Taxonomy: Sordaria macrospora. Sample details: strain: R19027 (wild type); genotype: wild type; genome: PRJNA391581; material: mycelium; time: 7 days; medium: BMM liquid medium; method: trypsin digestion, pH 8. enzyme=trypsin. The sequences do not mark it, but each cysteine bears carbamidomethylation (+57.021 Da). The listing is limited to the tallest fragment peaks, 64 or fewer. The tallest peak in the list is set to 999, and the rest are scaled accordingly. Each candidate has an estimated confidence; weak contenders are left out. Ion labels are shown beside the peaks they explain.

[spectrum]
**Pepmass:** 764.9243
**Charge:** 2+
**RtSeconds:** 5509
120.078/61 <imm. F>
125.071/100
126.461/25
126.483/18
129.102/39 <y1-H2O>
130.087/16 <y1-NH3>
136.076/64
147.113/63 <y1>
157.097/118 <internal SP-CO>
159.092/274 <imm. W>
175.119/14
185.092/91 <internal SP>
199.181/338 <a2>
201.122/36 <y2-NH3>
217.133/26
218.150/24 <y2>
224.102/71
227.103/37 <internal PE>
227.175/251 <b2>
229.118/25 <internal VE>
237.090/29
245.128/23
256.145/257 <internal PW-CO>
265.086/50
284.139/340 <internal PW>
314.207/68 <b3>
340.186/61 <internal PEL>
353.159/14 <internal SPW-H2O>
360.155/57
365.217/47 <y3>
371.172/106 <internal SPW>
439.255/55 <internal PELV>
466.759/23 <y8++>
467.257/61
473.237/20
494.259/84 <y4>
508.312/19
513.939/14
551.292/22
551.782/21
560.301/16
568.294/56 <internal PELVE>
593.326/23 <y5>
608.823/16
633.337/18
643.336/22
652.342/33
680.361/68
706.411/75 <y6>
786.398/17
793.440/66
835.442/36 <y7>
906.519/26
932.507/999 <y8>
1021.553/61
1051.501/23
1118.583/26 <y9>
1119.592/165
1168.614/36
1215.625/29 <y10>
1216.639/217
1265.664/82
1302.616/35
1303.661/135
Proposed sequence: LLSPWPELVEFAK (0.99)
Modified residues: none
Molecular formula: C75H113N15O19
Precursor mass error: +0.2 ppm
Explained intensity: 69%
Cleavages seen: 11 of 12
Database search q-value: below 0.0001
Protein: NEDD8-activating enzyme E1 regulatory subunit (SMACR_03792, A0A8S9A5Z7)
Position in protein: 200-212
Species: Sordaria macrospora
Observed mass: 1527.834 Da
Order not fixed by the main ion series: none